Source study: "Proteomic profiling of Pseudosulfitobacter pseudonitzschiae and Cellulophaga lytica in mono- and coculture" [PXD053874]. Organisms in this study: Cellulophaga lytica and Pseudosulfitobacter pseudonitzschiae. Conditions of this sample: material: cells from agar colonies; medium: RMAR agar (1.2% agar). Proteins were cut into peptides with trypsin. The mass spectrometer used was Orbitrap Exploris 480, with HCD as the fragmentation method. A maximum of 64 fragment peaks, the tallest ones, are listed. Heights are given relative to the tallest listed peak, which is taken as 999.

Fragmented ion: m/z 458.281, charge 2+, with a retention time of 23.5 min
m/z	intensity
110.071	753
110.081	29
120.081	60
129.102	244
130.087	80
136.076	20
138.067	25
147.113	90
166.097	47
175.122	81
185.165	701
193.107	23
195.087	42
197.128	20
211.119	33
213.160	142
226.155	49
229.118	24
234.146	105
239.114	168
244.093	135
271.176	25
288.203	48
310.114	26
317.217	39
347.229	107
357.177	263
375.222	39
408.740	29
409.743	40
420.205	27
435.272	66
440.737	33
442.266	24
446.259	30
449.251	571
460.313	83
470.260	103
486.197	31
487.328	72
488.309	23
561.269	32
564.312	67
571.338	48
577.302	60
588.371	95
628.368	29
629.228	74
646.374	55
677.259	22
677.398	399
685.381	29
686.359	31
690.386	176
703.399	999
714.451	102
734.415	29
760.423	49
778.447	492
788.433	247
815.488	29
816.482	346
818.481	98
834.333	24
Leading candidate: VIDQLLSK
Assignment confidence: 0.99
Other candidates: -
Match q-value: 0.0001; Species: Cellulophaga lytica; Precursor neutral mass: 914.547 Da; Stretches of unproven order: none
Annotated peaks: y1-H2O 129.102, y1-NH3 130.087, y1 147.113, a2 185.165, b2 213.160, y2 234.146, y3 347.229, internal-IDQ 357.177, internal-QLLS 442.266, y4 460.313, internal-IDQL 470.260, y5 588.371, y6 703.399, y7 816.482
Probably mixed in: HTLEFLR [z=2] - b2 239.114, y2 288.203, y3 435.272, y4 564.312, y5 677.398, y6 778.447